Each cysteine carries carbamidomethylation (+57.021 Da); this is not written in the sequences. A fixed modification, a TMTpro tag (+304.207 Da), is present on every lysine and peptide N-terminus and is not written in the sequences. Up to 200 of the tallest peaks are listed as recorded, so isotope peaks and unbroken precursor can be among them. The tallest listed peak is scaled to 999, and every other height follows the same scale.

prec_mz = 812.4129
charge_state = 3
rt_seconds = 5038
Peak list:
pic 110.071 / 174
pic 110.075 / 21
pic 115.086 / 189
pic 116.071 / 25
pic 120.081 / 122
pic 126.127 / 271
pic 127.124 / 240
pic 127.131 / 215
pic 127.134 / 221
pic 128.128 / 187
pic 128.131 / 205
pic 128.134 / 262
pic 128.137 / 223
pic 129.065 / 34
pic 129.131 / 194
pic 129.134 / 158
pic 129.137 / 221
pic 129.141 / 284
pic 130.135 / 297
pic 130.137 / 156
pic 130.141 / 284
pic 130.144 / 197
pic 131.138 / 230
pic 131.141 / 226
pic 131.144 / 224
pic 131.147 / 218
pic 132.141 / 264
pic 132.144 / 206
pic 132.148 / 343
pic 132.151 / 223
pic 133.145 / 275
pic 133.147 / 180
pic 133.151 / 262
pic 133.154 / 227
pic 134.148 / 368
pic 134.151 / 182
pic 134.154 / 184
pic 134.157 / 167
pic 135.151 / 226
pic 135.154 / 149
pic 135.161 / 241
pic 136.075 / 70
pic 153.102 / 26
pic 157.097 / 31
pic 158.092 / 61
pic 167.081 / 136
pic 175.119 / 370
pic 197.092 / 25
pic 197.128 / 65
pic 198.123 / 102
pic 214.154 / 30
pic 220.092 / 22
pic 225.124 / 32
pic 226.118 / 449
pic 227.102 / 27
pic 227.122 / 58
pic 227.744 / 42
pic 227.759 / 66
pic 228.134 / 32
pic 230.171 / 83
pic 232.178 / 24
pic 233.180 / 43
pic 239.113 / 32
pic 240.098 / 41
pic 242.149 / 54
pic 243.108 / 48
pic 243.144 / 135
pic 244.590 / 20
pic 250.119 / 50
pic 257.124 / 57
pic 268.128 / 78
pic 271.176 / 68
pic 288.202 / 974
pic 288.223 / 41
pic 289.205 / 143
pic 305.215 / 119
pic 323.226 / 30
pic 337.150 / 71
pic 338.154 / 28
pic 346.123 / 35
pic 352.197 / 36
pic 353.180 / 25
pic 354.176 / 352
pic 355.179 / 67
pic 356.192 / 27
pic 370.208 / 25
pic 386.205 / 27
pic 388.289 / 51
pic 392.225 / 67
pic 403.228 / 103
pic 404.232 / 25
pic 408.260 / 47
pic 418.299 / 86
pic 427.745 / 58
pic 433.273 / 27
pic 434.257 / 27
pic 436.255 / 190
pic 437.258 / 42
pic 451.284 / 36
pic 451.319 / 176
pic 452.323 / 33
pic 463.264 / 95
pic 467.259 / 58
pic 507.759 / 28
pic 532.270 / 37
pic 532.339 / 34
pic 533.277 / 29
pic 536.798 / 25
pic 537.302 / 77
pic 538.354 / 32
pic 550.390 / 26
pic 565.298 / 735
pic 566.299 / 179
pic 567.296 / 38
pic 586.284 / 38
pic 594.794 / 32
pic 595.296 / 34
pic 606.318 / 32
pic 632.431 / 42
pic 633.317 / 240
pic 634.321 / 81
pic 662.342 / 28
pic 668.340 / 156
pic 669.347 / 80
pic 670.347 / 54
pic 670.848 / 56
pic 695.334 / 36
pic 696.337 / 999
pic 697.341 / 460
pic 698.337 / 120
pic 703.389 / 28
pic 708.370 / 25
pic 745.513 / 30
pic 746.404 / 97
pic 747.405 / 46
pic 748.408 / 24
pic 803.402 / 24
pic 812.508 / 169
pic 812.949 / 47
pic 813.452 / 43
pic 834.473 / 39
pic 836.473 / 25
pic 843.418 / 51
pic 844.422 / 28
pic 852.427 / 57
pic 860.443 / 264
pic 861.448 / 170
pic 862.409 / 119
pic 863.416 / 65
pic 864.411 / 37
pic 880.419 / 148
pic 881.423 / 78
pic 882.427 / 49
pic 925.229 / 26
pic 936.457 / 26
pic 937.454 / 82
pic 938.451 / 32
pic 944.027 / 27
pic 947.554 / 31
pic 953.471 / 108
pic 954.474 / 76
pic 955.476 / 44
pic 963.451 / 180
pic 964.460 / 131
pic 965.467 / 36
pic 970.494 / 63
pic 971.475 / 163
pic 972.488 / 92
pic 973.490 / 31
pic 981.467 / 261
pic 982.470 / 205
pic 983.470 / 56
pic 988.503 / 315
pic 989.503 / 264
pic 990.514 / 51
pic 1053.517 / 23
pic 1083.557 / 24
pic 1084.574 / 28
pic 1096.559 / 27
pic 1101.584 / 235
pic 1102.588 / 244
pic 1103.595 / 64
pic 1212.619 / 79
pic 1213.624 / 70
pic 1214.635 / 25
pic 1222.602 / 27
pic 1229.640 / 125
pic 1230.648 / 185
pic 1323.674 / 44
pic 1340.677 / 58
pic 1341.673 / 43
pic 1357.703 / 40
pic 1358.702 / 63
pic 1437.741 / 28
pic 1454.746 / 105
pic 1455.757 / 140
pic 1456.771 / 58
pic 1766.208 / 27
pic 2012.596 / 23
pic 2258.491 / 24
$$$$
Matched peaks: 175.12 is y1; 288.20 is y2; 403.23 is y3; 532.27 is y4; 633.32 is y5; 746.40 is y6; 860.44 is y7; 988.50 is y8; 1101.58 is y9; 1229.64 is y10; 1357.70 is y11; 1454.75 is y12; 436.26 is b1; 565.30 is b2; 696.34 is b3; 880.42 is b5; 981.47 is b6; 158.09 is y1-NH3; 271.18 is y2-NH3; 386.21 is y3-NH3; 843.42 is y7-NH3; 970.49 is y8-H2O; 971.48 is y8-NH3; 1212.62 is y10-NH3; 606.32 is y10-H2O^2+; 1340.68 is y11-NH3; 670.85 is y11-NH3^2+; 1437.74 is y12-NH3; 862.41 is b5-H2O; 963.45 is b6-H2O; 408.26 is a1; 537.30 is a2; 668.34 is a3; 852.43 is a5; 953.47 is a6; 198.12 is int PQ-CO; 214.15 is int QL-CO; 226.12 is int PQ; 228.13 is int NL; 242.15 is int QL; 243.11 is int QN; 257.12 is int QQ; 346.12 is int TED; 354.18 is int PQQ; 356.19 is int LQN; 370.21 is int QQL; 467.26 is int PQQL; 305.22 is intact tag; 126.13 is reporter; 127.12 is reporter; 127.13 is reporter; 127.13 is reporter; 128.13 is reporter; 128.13 is reporter; 128.13 is reporter; 128.14 is reporter; 129.13 is reporter; 129.13 is reporter; 129.14 is reporter; 129.14 is reporter; 130.14 is reporter; 130.14 is reporter; 130.14 is reporter; 130.14 is reporter; 131.14 is reporter; 131.14 is reporter; 131.14 is reporter; 131.15 is reporter; 132.14 is reporter; 132.14 is reporter; 132.15 is reporter; 132.15 is reporter; 133.15 is reporter; 133.15 is reporter; 133.15 is reporter; 133.15 is reporter; 134.15 is reporter; 134.15 is reporter; 134.15 is reporter; 134.16 is reporter; 135.15 is reporter; 135.15 is reporter; 135.16 is reporter; 227.12 is int PQ iso1; 289.21 is y2 iso1; 355.18 is int PQQ iso1; 404.23 is y3 iso1; 437.26 is b1 iso1; 566.30 is b2 iso1; 634.32 is y5 iso1; 669.35 is a3 iso1; 670.35 is a3 iso2; 697.34 is b3 iso1; 747.41 is y6 iso1; 748.41 is y6 iso2; 844.42 is y7-NH3 iso1; 861.45 is y7 iso1; 863.42 is b5-H2O iso1; 864.41 is b5-H2O iso2; 881.42 is b5 iso1; 882.43 is b5 iso2; 954.47 is a6 iso1; 955.48 is a6 iso2; 964.46 is b6-H2O iso1; 965.47 is b6-H2O iso2; 982.47 is b6 iso1; 983.47 is b6 iso2; 989.50 is y8 iso1; 990.51 is y8 iso2; 1102.59 is y9 iso1; 1103.60 is y9 iso2; 1213.62 is y10-NH3 iso1; 1214.64 is y10-NH3 iso2; 1230.65 is y10 iso1; 1341.67 is y11-NH3 iso1; 1358.70 is y11 iso1; 1455.76 is y12 iso1; 1456.77 is y12 iso2
Match: MEMPSTPQQLQNLTEDIR
Estimated confidence: 0.99
Mods: only the fixed ones | Theoretical neutral mass: 2434.2157 Da | Matched intensity: 83% | Bond coverage: 16 of 17 | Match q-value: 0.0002 | Protein: Laminin subunit beta-1 (LAMB1, P07942) | Position in protein: 1531-1548 | Precursor neutral mass: 2434.217 Da | Stretches of unproven order: P4-S5

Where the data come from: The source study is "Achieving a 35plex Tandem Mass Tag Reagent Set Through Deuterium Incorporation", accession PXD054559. Sample organism: Homo sapiens. The sample: material: cells. Protein cleavage by trypsin. Fragmentation technique: HCD.